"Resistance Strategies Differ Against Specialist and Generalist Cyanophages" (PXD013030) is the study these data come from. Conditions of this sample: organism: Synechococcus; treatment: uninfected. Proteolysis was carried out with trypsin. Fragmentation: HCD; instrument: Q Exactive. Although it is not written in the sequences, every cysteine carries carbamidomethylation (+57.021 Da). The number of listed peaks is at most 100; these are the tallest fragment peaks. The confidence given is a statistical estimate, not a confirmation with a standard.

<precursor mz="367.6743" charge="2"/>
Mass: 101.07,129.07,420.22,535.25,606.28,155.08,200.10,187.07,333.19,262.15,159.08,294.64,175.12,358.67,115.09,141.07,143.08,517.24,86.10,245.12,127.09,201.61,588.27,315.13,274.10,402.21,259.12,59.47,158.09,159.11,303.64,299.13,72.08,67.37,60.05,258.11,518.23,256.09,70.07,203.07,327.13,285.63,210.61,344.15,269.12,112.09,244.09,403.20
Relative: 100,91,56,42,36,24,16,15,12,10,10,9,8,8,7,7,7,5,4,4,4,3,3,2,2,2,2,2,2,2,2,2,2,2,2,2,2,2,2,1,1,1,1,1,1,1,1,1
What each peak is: y1 +R (175.12), y2 +S (262.15), y3 +A (333.19), y4 +S (420.22), y4++ (210.61), y5 +D (535.25), y6 +A (606.28), y6++ (303.64), b2 +GA (129.07), b3 +A (200.10), b4 +D (315.13), y1-NH3 (158.09), y2-NH3 (245.12), y4-H2O (402.21), y4-NH3 (403.20), y4-H2O++ (201.61), y5-H2O (517.24), y5-H2O++ (259.12), y6-H2O (588.27), y6-H2O++ (294.64), a2 (101.07), prec-H2O++ (358.67), AA-CO internal (115.09), SA-H2O internal (141.07), AA internal (143.08), SA internal (159.08), AD internal (187.07), DS internal (203.07), ADS-H2O internal (256.09), AAD internal (258.11), ADS internal (274.10), Imm-S (60.05), Imm-R-NH3 (112.09)
Candidate: GAADSASR
How sure: near certain
Other candidates: -
PTMs: none
Formula: C27H47N11O13
Error: -1.9 ppm
Neutral mass: 733.334 Da
Stretches of unproven order: G1-A2